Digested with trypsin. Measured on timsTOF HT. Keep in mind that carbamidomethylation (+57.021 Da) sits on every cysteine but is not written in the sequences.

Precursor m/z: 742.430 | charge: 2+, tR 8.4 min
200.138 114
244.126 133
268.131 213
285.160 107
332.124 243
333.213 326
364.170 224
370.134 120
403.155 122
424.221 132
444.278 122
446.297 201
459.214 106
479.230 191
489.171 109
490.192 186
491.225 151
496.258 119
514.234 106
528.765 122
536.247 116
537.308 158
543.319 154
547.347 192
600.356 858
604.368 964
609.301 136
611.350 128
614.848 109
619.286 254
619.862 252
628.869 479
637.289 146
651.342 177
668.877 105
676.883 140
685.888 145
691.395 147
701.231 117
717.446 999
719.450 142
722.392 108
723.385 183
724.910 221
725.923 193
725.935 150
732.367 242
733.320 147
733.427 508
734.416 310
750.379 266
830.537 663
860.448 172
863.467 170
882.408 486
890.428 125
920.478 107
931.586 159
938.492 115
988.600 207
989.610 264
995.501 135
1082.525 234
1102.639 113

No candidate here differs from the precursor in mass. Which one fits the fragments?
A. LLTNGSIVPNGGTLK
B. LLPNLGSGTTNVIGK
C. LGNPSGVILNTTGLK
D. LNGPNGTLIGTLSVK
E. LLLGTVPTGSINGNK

Choice D, LNGPNGTLIGTLSVK. Matched b and y fragment ions: 1 for A, 1 for B, 4 for C, 14 for D and 1 for E.

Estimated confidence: 99%
Ion assignments: y7 717.446, y6 604.368, y12++ 600.356, y8 830.537, precursor-H2O++ 733.427, y13++ 628.869, y3 333.213, b8-NH3 750.379, y13-H2O++ 619.862, b3-NH3 268.131, y10 988.600, y4 446.297, y5 547.347, b5-NH3 479.230, b9-NH3 863.467, y9 931.586, y11-NH3++ 543.319, b7-NH3 637.289, y14++ 685.888, y14-H2O++ 676.883, b5 496.258, b6-NH3 536.247, a2 200.138, y11 1102.639, b3 285.160, b10-NH3 920.478